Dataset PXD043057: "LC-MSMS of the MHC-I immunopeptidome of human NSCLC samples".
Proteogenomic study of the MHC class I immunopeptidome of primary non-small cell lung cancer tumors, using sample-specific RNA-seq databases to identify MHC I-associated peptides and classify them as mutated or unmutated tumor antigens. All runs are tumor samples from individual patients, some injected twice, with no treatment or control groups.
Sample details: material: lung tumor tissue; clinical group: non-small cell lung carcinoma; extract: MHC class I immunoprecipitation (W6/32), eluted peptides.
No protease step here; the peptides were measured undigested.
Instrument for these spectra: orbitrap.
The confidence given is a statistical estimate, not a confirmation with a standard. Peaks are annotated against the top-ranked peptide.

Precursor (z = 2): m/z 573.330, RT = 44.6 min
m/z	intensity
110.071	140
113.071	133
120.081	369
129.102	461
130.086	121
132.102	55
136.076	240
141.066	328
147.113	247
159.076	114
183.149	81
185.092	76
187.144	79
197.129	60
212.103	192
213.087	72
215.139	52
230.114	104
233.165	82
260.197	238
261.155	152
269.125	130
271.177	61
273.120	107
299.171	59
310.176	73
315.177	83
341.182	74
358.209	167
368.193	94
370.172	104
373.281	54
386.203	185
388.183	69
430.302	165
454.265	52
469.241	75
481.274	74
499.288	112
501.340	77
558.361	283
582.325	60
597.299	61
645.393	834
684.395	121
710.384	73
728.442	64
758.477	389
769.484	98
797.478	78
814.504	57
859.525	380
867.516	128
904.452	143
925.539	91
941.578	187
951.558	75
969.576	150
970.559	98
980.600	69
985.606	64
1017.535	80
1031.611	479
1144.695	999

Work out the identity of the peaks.
ion	m/z
y1-H2O	129.102
y1-NH3	130.086
b2-H2O	141.066
y1	147.113
b2	159.076
y2	260.197
b3-H2O	269.125
int(SGAG)	273.120
int(GAGL)	299.171
b4-H2O	370.172
y3	373.281
b4	388.183
y4	430.302
y5	501.340
y6	558.361
y7	645.393
y8	758.477
y9	859.525
y10-H2O	969.576
y10-NH3	970.559

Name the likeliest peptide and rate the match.
GTQTLSGAGLLK (almost certain, 99%)

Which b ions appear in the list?
b2 and b4.